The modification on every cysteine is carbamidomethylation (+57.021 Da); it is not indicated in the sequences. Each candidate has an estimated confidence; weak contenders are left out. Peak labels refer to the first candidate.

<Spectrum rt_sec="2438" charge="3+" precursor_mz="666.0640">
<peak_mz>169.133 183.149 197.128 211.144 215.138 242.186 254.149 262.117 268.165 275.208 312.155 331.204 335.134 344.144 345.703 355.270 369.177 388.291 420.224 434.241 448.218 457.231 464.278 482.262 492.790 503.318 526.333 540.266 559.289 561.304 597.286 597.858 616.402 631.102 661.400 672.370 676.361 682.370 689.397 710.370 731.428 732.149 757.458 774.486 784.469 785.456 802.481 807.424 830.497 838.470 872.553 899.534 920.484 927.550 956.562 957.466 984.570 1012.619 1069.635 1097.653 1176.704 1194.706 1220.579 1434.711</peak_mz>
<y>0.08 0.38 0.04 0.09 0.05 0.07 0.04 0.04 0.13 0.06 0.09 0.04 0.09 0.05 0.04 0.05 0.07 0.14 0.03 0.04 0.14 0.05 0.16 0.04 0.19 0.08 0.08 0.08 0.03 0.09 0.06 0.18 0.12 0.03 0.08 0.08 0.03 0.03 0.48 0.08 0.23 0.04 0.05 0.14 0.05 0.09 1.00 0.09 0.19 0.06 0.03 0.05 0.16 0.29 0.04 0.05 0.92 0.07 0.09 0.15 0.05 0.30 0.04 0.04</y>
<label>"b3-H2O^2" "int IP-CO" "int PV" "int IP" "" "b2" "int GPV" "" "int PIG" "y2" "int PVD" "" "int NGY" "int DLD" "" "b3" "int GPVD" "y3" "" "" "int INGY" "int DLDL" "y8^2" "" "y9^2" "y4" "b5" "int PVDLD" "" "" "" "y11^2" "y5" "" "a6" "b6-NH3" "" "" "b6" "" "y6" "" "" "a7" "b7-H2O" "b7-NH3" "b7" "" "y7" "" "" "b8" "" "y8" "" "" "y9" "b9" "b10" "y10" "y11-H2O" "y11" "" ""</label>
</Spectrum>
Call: KIINGYIPIGPVDLDLKK
How sure: 0.99
Modified residues: none
Molecular formula: C94H158N22O25
Calculated mass: 1995.1768 Da
Precursor error: -3.3 ppm
Backbone bonds with an ion: 14 of 17
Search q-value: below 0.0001
Residues whose order the peaks leave open: K1-I2, N4-G5

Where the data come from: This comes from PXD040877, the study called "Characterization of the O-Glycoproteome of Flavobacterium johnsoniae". Organism: Flavobacterium johnsoniae UW101. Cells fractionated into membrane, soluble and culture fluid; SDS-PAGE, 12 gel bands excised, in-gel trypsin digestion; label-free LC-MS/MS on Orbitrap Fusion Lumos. Sample details: strain: UW101; extract: SDS-PAGE gel bands, trypsin digest. Protease used: trypsin. Note that the instrument was Orbitrap Fusion Lumos.